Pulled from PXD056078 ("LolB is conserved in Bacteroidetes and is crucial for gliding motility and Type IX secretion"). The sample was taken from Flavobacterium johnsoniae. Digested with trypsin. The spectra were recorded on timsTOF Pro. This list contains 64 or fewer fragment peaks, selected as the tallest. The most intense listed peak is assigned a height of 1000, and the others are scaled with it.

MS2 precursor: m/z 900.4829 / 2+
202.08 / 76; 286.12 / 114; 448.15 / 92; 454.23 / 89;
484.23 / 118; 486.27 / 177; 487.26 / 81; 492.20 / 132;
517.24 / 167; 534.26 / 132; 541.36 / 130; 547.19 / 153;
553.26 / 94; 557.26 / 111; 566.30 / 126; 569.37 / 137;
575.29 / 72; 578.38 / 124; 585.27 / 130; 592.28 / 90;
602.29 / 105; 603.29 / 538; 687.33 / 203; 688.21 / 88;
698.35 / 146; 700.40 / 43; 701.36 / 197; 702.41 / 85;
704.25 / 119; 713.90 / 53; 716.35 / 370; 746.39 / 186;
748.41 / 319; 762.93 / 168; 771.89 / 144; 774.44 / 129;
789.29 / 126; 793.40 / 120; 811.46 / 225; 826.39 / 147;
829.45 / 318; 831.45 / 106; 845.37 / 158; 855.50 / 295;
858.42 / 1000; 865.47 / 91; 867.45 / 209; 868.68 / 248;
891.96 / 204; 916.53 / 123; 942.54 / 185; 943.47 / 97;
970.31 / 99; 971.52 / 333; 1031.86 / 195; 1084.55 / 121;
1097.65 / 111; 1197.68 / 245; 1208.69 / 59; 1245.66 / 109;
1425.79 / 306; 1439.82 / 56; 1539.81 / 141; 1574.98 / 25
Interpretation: METQLLILPGLGNSGEK, highly likely
PTMs: none
Monoisotopic mass: 1798.9499 Da
Order not shown by the fragments: M1-L5, P9-G12, N13-K17
Annotation:
202.08 / 76 <?>; 286.12 / 114 <?>; 448.15 / 92 <?>; 454.23 / 89 <?>;
484.23 / 118 <?>; 486.27 / 177 <?>; 487.26 / 81 <?>; 492.20 / 132 <?>;
517.24 / 167 <?>; 534.26 / 132 <y5>; 541.36 / 130 <?>; 547.19 / 153 <?>;
553.26 / 94 <?>; 557.26 / 111 <?>; 566.30 / 126 <?>; 569.37 / 137 <?>;
575.29 / 72 <a5>; 578.38 / 124 <?>; 585.27 / 130 <b5-18>; 592.28 / 90 <?>;
602.29 / 105 <?>; 603.29 / 538 <b5>; 687.33 / 203 <y7-17>; 688.21 / 88 <?>;
698.35 / 146 <b6-18>; 700.40 / 43 <?>; 701.36 / 197 <?>; 702.41 / 85 <?>;
704.25 / 119 <?>; 713.90 / 53 <?>; 716.35 / 370 <?>; 746.39 / 186 <?>;
748.41 / 319 <?>; 762.93 / 168 <?>; 771.89 / 144 <?>; 774.44 / 129 <?>;
789.29 / 126 <?>; 793.40 / 120 <?>; 811.46 / 225 <?>; 826.39 / 147 <?>;
829.45 / 318 <b7>; 831.45 / 106 <?>; 845.37 / 158 <?>; 855.50 / 295 <?>;
858.42 / 1000 <y9>; 865.47 / 91 <?>; 867.45 / 209 <?>; 868.68 / 248 <?>;
891.96 / 204 <p-17^2>; 916.53 / 123 <?>; 942.54 / 185 <b8>; 943.47 / 97 <?>;
970.31 / 99 <?>; 971.52 / 333 <y10>; 1031.86 / 195 <?>; 1084.55 / 121 <?>;
1097.65 / 111 <?>; 1197.68 / 245 <y12>; 1208.69 / 59 <?>; 1245.66 / 109 <?>;
1425.79 / 306 <?>; 1439.82 / 56 <?>; 1539.81 / 141 <?>; 1574.98 / 25 <?>